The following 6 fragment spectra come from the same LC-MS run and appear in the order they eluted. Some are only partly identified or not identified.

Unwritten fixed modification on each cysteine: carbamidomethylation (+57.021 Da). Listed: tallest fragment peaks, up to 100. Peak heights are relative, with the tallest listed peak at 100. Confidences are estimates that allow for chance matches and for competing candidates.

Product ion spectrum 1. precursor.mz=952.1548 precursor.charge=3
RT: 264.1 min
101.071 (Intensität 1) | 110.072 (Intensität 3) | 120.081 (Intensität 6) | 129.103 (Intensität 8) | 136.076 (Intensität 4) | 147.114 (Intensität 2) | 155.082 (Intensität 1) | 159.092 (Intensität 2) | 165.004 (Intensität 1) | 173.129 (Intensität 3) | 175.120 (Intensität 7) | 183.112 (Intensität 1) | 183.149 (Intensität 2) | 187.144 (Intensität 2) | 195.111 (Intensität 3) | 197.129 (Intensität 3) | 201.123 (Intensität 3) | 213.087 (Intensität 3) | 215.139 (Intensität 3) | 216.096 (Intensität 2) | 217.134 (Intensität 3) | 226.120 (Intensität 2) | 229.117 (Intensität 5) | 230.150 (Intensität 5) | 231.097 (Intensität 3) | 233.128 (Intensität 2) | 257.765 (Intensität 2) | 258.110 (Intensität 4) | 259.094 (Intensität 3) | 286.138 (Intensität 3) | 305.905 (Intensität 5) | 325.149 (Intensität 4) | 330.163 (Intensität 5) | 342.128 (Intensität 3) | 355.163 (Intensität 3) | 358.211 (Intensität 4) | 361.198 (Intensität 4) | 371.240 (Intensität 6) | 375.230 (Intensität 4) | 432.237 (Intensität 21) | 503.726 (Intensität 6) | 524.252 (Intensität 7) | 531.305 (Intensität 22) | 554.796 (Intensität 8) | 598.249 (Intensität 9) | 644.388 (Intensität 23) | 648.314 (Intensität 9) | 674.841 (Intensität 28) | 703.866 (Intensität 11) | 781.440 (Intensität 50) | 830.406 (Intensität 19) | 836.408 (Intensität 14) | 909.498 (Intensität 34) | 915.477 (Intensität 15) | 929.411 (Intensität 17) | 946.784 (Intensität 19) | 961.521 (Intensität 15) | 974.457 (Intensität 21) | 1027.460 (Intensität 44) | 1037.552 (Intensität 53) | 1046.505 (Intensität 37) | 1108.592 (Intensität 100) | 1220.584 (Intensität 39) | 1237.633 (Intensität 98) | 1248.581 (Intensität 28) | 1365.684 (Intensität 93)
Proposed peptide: TKQETETEVVETLQEAQQHLVAWR at M+1
ID confidence: 99%
Explained peaks: 101.071 (immonium Q) | 110.072 (immonium H) | 159.092 (immonium W) | 175.120 (y1+) | 187.144 (internal TL-CO) | 197.129 (internal TL-H2O) | 201.123 (internal EV-CO) | 213.087 (internal ET-H2O) | 215.139 (internal TL) | 229.117 (internal EV) | 230.150 (b2+) | 231.097 (internal ET) | 258.110 (internal QE) | 286.138 (b5-NH3++) | 330.163 (internal TEV) | 358.211 (b3+) | 361.198 (y2+) | 432.237 (y3+) | 531.305 (y4+) | 554.796 (y9++) | 644.388 (y5+) | 674.841 (y11-NH3++) | 781.440 (y6+) | 909.498 (y7+) | 929.411 (b8-H2O+) | 1037.552 (y8+) | 1046.505 (b9+) | 1108.592 (y9+) | 1237.633 (y10+) | 1365.684 (y11+)

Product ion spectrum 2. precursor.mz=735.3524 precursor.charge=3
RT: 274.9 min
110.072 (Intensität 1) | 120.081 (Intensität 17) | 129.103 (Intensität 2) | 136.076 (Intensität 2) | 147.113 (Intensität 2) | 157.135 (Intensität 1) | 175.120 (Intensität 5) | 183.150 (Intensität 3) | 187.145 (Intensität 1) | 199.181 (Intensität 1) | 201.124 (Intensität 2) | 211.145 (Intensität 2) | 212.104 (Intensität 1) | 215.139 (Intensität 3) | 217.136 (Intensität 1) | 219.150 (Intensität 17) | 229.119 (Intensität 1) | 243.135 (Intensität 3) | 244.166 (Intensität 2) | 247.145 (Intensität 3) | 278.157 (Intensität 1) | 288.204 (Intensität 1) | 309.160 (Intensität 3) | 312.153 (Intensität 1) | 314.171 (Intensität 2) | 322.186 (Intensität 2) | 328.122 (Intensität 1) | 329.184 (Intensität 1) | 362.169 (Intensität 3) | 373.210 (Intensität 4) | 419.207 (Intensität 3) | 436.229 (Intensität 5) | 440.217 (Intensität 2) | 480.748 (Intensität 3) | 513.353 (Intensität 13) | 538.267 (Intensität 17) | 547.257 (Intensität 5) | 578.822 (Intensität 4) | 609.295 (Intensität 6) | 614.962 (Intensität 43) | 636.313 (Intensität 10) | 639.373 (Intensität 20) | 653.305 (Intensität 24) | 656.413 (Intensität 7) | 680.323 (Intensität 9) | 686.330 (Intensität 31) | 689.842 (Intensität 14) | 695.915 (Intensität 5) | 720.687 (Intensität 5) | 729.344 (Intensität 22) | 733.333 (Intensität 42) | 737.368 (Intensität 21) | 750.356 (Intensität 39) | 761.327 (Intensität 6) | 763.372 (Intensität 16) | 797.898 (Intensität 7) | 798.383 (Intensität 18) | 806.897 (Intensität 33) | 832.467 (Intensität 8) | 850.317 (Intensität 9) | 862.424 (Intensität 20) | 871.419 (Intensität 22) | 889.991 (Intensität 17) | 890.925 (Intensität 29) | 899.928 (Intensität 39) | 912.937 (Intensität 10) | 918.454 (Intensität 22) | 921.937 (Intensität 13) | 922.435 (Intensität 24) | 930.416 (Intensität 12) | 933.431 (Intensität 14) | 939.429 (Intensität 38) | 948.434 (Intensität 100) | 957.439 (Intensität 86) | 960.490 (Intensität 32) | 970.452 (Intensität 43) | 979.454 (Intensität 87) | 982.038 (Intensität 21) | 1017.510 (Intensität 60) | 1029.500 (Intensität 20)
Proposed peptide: unknown

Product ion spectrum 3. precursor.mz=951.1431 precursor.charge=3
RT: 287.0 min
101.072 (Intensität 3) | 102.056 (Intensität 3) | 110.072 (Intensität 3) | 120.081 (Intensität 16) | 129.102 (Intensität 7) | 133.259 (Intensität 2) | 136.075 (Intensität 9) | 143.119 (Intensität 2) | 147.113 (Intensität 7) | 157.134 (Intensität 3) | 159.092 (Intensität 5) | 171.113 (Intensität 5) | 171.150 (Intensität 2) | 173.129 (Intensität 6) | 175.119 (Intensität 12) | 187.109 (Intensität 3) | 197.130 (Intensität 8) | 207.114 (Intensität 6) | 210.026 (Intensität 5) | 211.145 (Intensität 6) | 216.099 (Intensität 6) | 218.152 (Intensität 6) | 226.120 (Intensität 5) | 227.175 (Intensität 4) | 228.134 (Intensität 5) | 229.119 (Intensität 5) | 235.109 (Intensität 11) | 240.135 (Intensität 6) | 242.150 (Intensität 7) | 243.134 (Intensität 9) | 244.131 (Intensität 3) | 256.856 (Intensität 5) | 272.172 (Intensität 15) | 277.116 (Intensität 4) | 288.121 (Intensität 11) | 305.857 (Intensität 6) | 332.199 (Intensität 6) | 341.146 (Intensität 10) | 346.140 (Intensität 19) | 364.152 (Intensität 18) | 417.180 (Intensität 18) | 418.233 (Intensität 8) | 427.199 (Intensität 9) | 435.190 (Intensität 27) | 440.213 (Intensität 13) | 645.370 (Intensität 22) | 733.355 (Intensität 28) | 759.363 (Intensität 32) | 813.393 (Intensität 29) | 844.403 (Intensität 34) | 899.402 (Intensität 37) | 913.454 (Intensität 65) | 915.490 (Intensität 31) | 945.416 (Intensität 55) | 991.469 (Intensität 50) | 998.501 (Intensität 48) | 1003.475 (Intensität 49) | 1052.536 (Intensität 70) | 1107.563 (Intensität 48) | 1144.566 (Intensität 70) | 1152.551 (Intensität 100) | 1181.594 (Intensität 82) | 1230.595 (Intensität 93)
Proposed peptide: FSEAIGAQSELFEFIEHQQQLAEAK at M+1
ID confidence: 85%
Other contenders: FSEAIGAQ[Deamidated]SELFEFIEHQQQLAEAK, probability 5%
Explained peaks, assuming the first: 101.072 (immonium Q) | 102.056 (immonium E) | 110.072 (immonium H) | 120.081 (immonium F) | 129.102 (y1-H2O+) | 147.113 (y1+) | 207.114 (a2+) | 218.152 (y2+) | 235.109 (b2+) | 242.150 (internal AIG) | 288.121 (internal SEA) | 346.140 (b3-H2O+) | 364.152 (b3+) | 417.180 (b4-H2O+) | 418.233 (y4+) | 435.190 (b4+) | 915.490 (y8+) | 1181.594 (y10+)

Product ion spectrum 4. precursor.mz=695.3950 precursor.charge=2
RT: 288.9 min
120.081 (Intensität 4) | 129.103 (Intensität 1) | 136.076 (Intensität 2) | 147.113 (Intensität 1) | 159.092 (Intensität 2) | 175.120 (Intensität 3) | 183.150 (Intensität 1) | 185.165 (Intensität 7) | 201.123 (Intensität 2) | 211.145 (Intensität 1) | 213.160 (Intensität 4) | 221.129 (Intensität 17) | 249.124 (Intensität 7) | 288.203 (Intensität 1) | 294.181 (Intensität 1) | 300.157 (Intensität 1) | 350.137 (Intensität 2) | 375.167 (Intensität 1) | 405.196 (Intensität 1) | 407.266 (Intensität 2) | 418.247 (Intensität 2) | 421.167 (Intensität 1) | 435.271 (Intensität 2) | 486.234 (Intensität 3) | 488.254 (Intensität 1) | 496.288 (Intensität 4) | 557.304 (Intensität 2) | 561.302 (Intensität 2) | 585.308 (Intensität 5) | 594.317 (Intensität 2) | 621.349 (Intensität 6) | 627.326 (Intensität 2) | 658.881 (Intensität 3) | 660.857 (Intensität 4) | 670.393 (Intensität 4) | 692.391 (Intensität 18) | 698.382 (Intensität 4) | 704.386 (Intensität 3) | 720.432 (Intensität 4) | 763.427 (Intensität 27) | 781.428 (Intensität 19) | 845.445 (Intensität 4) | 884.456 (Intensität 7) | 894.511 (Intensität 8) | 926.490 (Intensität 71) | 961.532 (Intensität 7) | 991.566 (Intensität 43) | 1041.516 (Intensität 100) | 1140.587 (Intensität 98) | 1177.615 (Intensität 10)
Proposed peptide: VLADPLGW[Dioxidation]VLFK
ID confidence: 85%
Explained peaks: 120.081 (immonium F) | 129.103 (y1-H2O+) | 147.113 (y1+) | 159.092 (immonium W) | 185.165 (a2+) | 213.160 (b2+) | 294.181 (y2+) | 300.157 (internal LAD) | 375.167 (internal GW[Dioxidation]V) | 407.266 (y3+) | 486.234 (internal PLGW[Dioxidation]) | 488.254 (internal LGW[Dioxidation]V) | 496.288 (y8++) | 585.308 (internal PLGW[Dioxidation]V) | 781.428 (y6+) | 884.456 (b8+) | 894.511 (y7+) | 991.566 (y8+) | 1177.615 (y10+)

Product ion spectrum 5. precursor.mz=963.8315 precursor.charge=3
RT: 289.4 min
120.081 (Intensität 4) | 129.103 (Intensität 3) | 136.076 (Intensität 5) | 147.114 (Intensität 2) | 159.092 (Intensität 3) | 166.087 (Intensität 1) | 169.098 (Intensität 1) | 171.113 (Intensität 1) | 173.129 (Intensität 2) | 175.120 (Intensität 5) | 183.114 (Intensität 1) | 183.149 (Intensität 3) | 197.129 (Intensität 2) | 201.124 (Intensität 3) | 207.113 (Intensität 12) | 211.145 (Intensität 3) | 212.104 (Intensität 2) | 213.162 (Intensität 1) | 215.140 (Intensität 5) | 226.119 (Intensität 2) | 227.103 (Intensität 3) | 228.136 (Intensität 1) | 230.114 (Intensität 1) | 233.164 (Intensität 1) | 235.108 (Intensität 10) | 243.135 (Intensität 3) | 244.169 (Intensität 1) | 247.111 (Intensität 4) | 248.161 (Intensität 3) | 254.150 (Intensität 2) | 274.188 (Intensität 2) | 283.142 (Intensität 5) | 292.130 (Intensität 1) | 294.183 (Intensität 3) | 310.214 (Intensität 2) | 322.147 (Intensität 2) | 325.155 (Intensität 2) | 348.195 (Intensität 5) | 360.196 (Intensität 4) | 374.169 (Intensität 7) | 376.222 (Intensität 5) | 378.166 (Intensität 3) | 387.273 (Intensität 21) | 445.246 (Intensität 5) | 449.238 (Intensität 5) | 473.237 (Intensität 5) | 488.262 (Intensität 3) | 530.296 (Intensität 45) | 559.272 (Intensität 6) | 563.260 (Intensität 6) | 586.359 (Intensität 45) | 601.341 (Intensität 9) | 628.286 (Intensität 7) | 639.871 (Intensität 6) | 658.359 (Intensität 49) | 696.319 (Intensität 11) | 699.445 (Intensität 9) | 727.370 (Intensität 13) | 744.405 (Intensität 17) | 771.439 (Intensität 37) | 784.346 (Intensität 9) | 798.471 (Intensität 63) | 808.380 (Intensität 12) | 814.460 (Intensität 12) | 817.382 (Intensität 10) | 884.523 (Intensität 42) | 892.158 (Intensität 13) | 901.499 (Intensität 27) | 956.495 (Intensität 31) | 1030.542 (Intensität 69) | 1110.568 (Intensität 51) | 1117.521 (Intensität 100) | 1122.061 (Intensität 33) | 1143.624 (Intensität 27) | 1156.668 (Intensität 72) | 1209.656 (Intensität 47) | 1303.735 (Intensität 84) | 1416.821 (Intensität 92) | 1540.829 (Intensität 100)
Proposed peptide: VSRDEVSNTEWSLELLESDLPLTQK at M+1
ID confidence: 90%
Explained peaks: 129.103 (y1-H2O+) | 147.114 (y1+) | 159.092 (immonium W) | 169.098 (b2-H2O+) | 376.222 (y3+) | 586.359 (y5+) | 699.445 (y6+) | 808.380 (b14-NH3++) | 814.460 (y7+) | 901.499 (y8+) | 1030.542 (y9+) | 1117.521 (b10+) | 1143.624 (y10+)

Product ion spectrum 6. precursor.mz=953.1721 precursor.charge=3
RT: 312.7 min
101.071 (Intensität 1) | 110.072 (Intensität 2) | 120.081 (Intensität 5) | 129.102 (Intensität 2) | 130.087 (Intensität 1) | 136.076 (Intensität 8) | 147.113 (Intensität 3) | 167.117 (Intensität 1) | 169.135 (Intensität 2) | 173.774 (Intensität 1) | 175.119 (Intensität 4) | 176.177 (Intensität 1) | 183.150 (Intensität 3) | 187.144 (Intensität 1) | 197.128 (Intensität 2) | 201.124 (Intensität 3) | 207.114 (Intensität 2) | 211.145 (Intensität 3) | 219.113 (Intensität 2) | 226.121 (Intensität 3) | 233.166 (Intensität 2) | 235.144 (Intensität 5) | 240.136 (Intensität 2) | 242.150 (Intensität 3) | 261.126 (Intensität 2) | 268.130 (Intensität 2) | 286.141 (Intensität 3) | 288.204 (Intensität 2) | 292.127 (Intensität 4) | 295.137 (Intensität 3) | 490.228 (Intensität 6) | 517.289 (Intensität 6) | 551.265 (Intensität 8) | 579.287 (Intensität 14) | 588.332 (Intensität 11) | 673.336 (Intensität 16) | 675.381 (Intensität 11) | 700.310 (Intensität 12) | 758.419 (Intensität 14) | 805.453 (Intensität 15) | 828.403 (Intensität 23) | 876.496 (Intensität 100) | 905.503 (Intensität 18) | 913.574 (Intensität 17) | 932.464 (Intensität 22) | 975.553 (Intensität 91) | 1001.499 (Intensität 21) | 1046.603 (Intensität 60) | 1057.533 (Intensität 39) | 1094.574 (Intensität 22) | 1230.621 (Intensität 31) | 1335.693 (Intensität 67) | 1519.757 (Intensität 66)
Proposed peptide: AGVDHVILAVAYQPSTLM[Oxidation]DALSALEQK at M+1
ID confidence: 90%
Explained peaks: 101.071 (a2+) | 110.072 (immonium H) | 129.102 (y1-H2O+) | 130.087 (y1-NH3+) | 136.076 (immonium Y) | 147.113 (y1+) | 201.124 (internal LS) | 242.150 (internal AVA) | 261.126 (internal LM[Oxidation]) | 268.130 (internal PST-H2O) | 286.141 (internal PST) | 292.127 (internal YQ) | 517.289 (y4+) | 579.287 (b6+) | 588.332 (y5+) | 675.381 (y6+) | 805.453 (b8+) | 876.496 (b9+) | 932.464 (y17-H2O++) | 975.553 (b10+) | 1046.603 (b11+) | 1335.693 (y12+) | 1519.757 (y14+)

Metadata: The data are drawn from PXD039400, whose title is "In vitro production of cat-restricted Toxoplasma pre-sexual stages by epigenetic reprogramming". The study covers Homo sapiens and Toxoplasma gondii RH. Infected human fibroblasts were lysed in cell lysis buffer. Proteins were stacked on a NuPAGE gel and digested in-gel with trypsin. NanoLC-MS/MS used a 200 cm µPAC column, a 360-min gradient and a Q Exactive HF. Experimental condition: strain: RH AP2XII-1 mAID / AP2XI-2 mAID; material: infected human foreskin fibroblast cells; genotype: AP2XII-1 and AP2XI-2 conditional double knockdown (auxin-inducible degron); treatment: indole-3-acetic acid (AP2 depletion); time: 48 h; medium: DMEM with 10% fetal bovine serum. Proteins were digested with trypsin. The instrument was Q Exactive HF.